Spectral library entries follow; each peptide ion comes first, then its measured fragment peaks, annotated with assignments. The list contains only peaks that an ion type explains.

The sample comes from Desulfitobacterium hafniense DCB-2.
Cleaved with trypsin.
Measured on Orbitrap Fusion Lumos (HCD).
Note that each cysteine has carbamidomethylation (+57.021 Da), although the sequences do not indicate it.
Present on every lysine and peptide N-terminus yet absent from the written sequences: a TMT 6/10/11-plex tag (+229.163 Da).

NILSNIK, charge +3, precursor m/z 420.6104
> 202.084   43 (int. SN)
> 230.172   293 (tag ion)
> 316.221   108 (a1)
> 344.217   999 (b1)
> 359.253   22 (y1-NH3)
> 376.280   907 (y1)
> 429.307   449 (a2)
> 457.302   903 (b2)
> 489.365   172 (y2)
> 542.393   27 (a3)
> 570.387   187 (b3)
> 586.382   62 (y3-NH3)
> 603.409   65 (y3)
> 629.425   22 (a4)
> 639.409   110 (b4-H2O)
> 657.420   102 (b4)
> 673.415   130 (y4-NH3)
> 690.442   84 (y4)
> 743.469   28 (a5)
> 753.453   27 (b5-H2O)
> 771.464   72 (b5)
Estimated confidence: very high, 99%

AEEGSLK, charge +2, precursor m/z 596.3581
> 230.172   999 (tag ion)
> 273.214   254 (a1)
> 301.210   381 (b1)
> 376.279   397 (y1)
> 402.258   149 (a2)
> 430.254   314 (b2)
> 489.364   137 (y2)
> 531.302   122 (a3)
> 559.297   265 (b3)
> 576.397   98 (y3)
> 587.353   89 (precursor-H2O(2+))
> 616.319   165 (b4)
> 633.419   328 (y4)
> 675.357   147 (a5)
> 685.341   56 (b5-H2O)
> 703.352   354 (b5)
> 744.452   47 (y5-H2O)
> 762.462   234 (y5)
> 788.442   110 (a6)
> 798.426   41 (b6-H2O)
> 816.437   203 (b6)
> 873.496   60 (y6-H2O)
> 891.506   234 (y6)
Estimated confidence: very high, 99%

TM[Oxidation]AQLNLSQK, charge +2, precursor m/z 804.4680
> 230.171   999 (tag ion)
> 303.225   282 (a1)
> 331.220   277 (b1)
> 376.278   341 (y1)
> 414.258   191 (b2-CH4SO)
> 478.257   60 (b2)
> 485.295   228 (b3-CH4SO)
> 504.338   196 (y2)
> 591.370   367 (y3)
> 613.355   446 (b4-CH4SO)
> 677.354   72 (b4)
> 704.455   173 (y4)
> 726.439   208 (b5-CH4SO)
> 772.469   265 (precursor-CH4SO(2+))
> 818.499   235 (y5)
> 840.483   375 (b6-CH4SO)
> 931.583   138 (y6)
> 953.568   124 (b7-CH4SO)
> 1040.600   93 (b8-CH4SO)
> 1059.642   62 (y7)
> 1130.681   101 (y8)
> 1213.718   75 (y9-CH4SO)
Estimated confidence: very high, 99%